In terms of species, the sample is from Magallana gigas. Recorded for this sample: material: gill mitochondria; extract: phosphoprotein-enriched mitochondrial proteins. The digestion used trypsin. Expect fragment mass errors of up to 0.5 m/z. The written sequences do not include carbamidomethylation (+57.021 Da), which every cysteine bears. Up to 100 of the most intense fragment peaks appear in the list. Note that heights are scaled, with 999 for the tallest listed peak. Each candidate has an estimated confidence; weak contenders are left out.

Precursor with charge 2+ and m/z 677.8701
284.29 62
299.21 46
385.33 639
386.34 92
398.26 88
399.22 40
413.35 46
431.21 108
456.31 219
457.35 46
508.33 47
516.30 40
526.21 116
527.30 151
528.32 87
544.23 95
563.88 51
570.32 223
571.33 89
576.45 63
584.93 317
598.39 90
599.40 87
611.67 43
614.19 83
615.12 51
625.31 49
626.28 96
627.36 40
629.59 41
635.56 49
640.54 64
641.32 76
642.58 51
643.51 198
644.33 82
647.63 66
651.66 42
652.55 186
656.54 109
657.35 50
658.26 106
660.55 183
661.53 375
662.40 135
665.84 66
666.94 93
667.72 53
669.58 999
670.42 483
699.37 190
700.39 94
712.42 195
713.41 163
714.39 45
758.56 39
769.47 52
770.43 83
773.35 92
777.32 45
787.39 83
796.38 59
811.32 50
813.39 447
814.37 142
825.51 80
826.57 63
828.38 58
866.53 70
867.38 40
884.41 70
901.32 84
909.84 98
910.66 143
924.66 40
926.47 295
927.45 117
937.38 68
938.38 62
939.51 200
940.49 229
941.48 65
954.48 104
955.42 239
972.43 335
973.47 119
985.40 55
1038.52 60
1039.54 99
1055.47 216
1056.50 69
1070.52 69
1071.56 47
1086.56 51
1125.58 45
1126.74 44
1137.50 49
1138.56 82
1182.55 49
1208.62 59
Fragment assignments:
ion	m/z
b4-H2O	398.26
y5	527.30
y6	598.39
b6-H2O	625.31
b6-NH3	626.28
b6-NH3 13C	627.36
y7	712.42
b8-NH3	811.32
y8	825.51
b8	828.38
y9	939.51
y11	1125.58
b11	1137.50
b12	1208.62
Best candidate: NDSVNLNAPIVAK
Estimated confidence: 0.99
Modifications: none
Theoretical neutral mass: 1353.7252 Da
Precursor error: +0.3 ppm
Share of listed intensity explained: 10%
Cleavages seen: 8 of 12
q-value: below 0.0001
Measured neutral mass: 1353.726 Da
Order not shown by the fragments: N1-D2, S3-V4, P9-V11